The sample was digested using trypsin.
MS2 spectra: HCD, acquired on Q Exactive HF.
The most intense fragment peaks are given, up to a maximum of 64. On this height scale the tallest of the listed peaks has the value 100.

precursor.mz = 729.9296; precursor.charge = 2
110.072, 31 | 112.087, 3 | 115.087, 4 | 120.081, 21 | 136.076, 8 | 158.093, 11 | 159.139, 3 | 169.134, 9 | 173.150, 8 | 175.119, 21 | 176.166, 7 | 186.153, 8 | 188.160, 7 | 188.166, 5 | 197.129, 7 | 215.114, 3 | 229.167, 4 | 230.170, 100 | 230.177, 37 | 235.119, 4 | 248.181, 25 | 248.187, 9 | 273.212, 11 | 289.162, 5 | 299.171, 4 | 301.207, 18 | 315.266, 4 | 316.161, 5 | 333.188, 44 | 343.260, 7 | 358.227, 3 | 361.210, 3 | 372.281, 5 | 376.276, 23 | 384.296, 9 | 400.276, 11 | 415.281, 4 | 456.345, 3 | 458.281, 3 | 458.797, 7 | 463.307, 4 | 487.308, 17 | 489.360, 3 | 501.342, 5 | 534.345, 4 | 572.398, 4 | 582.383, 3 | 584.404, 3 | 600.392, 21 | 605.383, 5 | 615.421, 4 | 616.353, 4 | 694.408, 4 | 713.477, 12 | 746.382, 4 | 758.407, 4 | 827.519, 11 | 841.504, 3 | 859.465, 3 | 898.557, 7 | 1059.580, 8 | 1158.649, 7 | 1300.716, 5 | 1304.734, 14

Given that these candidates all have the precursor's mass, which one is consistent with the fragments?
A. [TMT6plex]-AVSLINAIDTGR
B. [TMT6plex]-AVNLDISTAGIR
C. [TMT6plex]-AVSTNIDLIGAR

The peptide is [TMT6plex]-AVSLINAIDTGR (A).

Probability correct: 99%
Ion assignments: 112.087 imm(R-NH3); 158.093 y1-NH3; 175.119 y1; 215.114 y2-NH3; 230.170 cleaved tag; 273.212 a1; 299.171 internal INA; 301.207 b1; 316.161 y3-NH3; 333.188 y3; 372.281 a2; 400.276 b2; 487.308 b3; 572.398 a4; 582.383 b4-H2O; 600.392 b4; 713.477 b5; 746.382 y7; 827.519 b6; 859.465 y8; 898.557 b7; 1059.580 y10; 1158.649 y11